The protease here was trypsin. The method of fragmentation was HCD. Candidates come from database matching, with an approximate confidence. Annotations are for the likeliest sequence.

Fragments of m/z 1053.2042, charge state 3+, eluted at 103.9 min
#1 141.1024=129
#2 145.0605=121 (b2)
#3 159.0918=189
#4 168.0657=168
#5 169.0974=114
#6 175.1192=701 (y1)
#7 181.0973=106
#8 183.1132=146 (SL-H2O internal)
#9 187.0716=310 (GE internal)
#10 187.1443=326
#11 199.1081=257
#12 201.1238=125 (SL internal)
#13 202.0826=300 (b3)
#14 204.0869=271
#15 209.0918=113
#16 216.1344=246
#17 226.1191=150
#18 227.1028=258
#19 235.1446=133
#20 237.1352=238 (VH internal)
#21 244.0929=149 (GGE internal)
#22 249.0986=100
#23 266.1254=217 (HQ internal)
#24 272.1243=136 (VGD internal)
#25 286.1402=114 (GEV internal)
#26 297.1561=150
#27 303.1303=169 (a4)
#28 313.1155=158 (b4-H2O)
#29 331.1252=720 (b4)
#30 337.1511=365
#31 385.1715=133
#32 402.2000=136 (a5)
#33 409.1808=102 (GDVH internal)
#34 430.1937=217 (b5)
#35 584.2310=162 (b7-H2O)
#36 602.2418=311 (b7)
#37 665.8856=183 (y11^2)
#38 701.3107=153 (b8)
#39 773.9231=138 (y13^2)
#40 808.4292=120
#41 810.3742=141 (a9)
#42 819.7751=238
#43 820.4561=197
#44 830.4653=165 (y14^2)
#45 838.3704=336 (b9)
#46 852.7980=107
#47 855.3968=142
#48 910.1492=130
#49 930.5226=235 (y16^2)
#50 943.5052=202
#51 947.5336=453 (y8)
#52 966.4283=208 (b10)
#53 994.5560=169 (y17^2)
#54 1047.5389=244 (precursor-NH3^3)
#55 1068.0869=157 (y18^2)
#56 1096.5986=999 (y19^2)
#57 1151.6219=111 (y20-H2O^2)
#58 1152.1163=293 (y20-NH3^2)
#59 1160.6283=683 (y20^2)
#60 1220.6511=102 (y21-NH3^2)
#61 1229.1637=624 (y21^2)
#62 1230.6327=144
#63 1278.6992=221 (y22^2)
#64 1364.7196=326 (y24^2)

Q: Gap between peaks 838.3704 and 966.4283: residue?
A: The spacing of 128.0579 matches glutamine (Q), whose residue mass is 128.0586.

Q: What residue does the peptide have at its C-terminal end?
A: Arginine (R).

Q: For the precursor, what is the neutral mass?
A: Take the m/z, subtract 1.00728, multiply what remains by 3, and you get 3156.591 Da.

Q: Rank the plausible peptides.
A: SGGEVGDVHQGFQSLLSEINRPGTQYLLR (0.99)

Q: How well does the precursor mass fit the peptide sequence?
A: Calculated m/z 1053.2057 implies an error of -1.4 ppm.

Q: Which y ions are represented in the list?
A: y1, y8, y11, y13, y14, y16, y17, y18, y19, y20, y21, y22 and y24.

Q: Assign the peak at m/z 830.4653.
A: m/z 830.4653 corresponds to y14^2, i.e. the last 14 residues (LSEINRPGTQYLLR), charge 2+.